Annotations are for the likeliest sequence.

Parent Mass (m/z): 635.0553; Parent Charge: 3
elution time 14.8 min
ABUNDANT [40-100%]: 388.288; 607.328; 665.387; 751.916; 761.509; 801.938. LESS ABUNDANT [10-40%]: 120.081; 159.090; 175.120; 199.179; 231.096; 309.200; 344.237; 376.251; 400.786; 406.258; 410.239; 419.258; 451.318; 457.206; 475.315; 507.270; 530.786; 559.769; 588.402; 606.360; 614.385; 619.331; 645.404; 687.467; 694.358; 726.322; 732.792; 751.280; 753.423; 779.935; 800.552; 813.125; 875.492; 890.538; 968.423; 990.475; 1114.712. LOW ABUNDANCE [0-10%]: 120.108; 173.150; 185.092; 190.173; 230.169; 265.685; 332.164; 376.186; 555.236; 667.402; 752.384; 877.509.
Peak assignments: 451.32 = y1, 614.39 = y2, 875.49 = y4, 376.25 = b1, 475.32 = b2, 588.40 = b3, 687.47 = b4, 800.55 = b5, 120.08 = imm. F
Proposed peptides:
1) [TMTpro]-AVIVLVENFYK[TMTpro], confident
Modified residues: a TMTpro tag on the N-terminus and a TMTpro tag on K11 | Mass error: -1.8 ppm | Bonds covered: 8 of 10 | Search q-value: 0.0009 | Protein match: Protein S100-A16 (S100A16, Q96FQ6) | Protein positions: 11-21 | Protein's organism: Homo sapiens | Neutral mass: 1902.144 Da | Stretches of unproven order: V6-E7, N8-F9

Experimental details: Derived from Homo sapiens. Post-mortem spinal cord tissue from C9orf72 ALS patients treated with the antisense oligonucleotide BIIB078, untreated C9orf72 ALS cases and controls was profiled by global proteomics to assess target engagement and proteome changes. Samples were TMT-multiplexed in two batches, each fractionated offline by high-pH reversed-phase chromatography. Sample details: run type: fraction series; material: spinal cord tissue; extract: high-pH reversed-phase peptide fraction; fraction: 43. Proteins were proteolysed with trypsin. Fragmentation was carried out by HCD, with Orbitrap Astral as the instrument.